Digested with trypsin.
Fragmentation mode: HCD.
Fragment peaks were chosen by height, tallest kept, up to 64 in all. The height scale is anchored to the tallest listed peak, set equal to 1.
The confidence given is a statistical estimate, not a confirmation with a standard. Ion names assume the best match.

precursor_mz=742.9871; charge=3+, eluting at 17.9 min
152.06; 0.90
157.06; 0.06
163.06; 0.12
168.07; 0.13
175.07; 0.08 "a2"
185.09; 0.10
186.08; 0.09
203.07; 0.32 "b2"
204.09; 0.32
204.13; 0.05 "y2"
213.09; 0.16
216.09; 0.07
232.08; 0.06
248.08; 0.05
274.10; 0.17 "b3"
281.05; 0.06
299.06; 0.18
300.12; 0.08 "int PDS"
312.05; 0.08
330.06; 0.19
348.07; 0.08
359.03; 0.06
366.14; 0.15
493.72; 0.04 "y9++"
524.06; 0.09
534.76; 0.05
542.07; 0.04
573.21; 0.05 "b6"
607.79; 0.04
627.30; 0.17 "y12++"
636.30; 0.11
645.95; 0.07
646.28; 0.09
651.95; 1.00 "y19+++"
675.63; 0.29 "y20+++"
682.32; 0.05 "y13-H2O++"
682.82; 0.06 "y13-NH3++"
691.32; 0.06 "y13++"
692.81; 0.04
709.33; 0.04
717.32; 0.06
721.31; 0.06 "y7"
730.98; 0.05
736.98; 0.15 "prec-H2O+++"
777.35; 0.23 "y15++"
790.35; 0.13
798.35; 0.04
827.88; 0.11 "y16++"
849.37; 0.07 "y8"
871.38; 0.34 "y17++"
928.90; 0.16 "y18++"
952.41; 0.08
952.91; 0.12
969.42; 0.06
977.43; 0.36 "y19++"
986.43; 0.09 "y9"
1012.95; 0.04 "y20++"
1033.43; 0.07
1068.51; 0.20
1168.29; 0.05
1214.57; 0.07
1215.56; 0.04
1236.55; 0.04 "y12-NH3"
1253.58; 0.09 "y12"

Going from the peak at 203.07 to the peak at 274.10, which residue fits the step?
Here the gap is 71.03, a match for alanine (A) with its residue mass of 71.04.

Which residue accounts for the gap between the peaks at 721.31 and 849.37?
The distance between the peaks is 128.06, which fits the residue mass of glutamine (Q), 128.06.

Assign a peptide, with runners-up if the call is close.
SDAPDSTGDQPGLHQDNSSNGK (confident)